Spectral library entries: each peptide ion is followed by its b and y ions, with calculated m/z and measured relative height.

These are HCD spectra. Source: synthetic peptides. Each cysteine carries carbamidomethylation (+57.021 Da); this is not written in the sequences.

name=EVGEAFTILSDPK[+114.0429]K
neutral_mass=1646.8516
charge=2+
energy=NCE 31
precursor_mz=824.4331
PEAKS
- 147.113	4 (y1+)
- 229.118	12 (b2+)
- 286.140	6 (b3+)
- 389.251	5 (y2+)
- 415.182	8 (b4+)
- 486.219	5 (b5+)
- 486.303	100 (y3+)
- 601.330	14 (y4+)
- 633.288	5 (b6+)
- 688.362	36 (y5+)
- 710.378	2 (y12++)
- 801.446	53 (y6+)
- 847.420	3 (b8+)
- 914.531	27 (y7+)
- 1015.578	48 (y8+)
- 1162.647	35 (y9+)
- 1233.684	22 (y10+)
- 1419.748	11 (y12+)
//

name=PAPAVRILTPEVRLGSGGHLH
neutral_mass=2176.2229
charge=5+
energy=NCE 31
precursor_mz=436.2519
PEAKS
- 136.078	6 (y3+++)
- 156.077	100 (y1+)
- 169.097	36 (b2+)
- 203.614	7 (y3++)
- 232.124	4 (y4++)
- 260.635	3 (y5++)
- 269.161	15 (y2+)
- 296.682	2 (b6++)
- 304.151	2 (y6++)
- 337.187	2 (b4+)
- 344.861	14 (y10+++)
- 353.224	3 (b7++)
- 406.220	3 (y3+)
- 409.766	2 (b8++)
- 420.227	22 (y12+++)
- 436.255	7 (b5+)
- 453.909	2 (y13+++)
- 460.290	3 (b9++)
- 463.241	2 (y4+)
- 516.789	16 (y10++)
- 520.263	2 (y5+)
- 572.337	6 (b17+++)
- 581.310	12 (y11++)
- 592.357	2 (b6+)
- 614.355	10 (y17+++)
- 629.836	40 (y12++)
- 638.034	34 (y18+++)
- 664.316	2 (y7+)
- 670.385	7 (y19+++)
- 680.360	5 (y13++)
- 793.444	2 (y15++)
- 829.491	2 (b16++)
- 858.002	1 (b17++)
- 871.495	6 (y16++)
//

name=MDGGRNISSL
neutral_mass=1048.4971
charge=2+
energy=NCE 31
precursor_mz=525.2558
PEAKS
- 132.102	32 (y1+)
- 219.134	57 (y2+)
- 247.075	27 (b2+)
- 304.096	4 (b3+)
- 306.166	6 (y3+)
- 372.677	3 (b7++)
- 459.709	3 (b9++)
- 517.219	3 (b5+)
- 631.262	20 (b6+)
- 744.346	23 (b7+)
- 746.416	6 (y7+)
- 803.437	86 (y8+)
- 831.378	46 (b8+)
- 918.464	100 (y9+)
//

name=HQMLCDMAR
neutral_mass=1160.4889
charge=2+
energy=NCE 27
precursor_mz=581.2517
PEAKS
- 175.119	8 (y1+)
- 246.156	2 (y2+)
- 266.125	46 (b2+)
- 377.197	19 (y3+)
- 383.173	3 (y6++)
- 397.165	7 (b3+)
- 492.223	6 (y4+)
- 510.249	5 (b4+)
- 512.722	6 (y8++)
- 652.254	16 (y5+)
- 765.338	27 (y6+)
- 785.307	11 (b6+)
- 896.379	100 (y7+)
- 987.385	3 (b8+)
- 1024.437	55 (y8+)
//

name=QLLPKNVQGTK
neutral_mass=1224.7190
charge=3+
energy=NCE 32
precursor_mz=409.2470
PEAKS
- 147.113	40 (y1+)
- 242.150	7 (b2+)
- 248.160	7 (y2+)
- 305.182	34 (y3+)
- 355.234	4 (b3+)
- 387.727	16 (y7++)
- 433.241	20 (y4+)
- 436.253	100 (y8++)
- 461.279	5 (b8++)
- 492.795	10 (y9++)
- 532.309	23 (y5+)
- 646.352	56 (y6+)
- 774.447	24 (y7+)
- 871.500	14 (y8+)
//

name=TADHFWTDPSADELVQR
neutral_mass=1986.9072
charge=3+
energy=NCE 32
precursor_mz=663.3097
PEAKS
- 173.092	8 (b2+)
- 175.119	31 (y1+)
- 288.119	2 (b3+)
- 303.178	31 (y2+)
- 379.666	6 (b6++)
- 402.246	62 (y3+)
- 425.178	29 (b4+)
- 430.190	1 (b7++)
- 487.704	12 (b8++)
- 507.764	48 (y9++)
- 515.330	65 (y4+)
- 536.230	4 (b9++)
- 565.278	2 (y10++)
- 572.246	59 (b5+)
- 579.746	4 (b10++)
- 644.373	71 (y5+)
- 672.778	2 (b12++)
- 758.326	32 (b6+)
- 759.400	100 (y6+)
- 830.437	76 (y7+)
- 859.373	16 (b7+)
- 917.469	70 (y8+)
- 974.400	99 (b8+)
- 1014.521	40 (y9+)
- 1071.453	1 (b9+)
- 1129.548	4 (y10+)
- 1158.485	3 (b10+)
- 1229.522	2 (b11+)
- 1344.549	3 (b12+)
- 1473.592	3 (b13+)
//

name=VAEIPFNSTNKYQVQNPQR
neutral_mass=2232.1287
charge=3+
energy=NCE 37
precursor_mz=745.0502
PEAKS
- 171.113	100 (b2+)
- 175.119	12 (y1+)
- 300.155	83 (b3+)
- 303.178	2 (y2+)
- 400.230	29 (y3+)
- 413.239	3 (b4+)
- 514.273	18 (y4+)
- 580.812	2 (y9++)
- 637.834	2 (y10++)
- 642.332	22 (y5+)
- 688.357	2 (y11++)
- 731.873	4 (y12++)
- 741.400	21 (y6+)
- 788.895	8 (y13++)
- 862.429	6 (y14++)
- 869.459	28 (y7+)
- 910.956	24 (y15++)
- 967.498	1 (y16++)
- 1032.522	37 (y8+)
- 1160.617	10 (y9+)
- 1274.660	12 (y10+)
- 1375.708	7 (y11+)
- 1462.740	6 (y12+)
- 1576.783	4 (y13+)
- 1723.851	1 (y14+)
//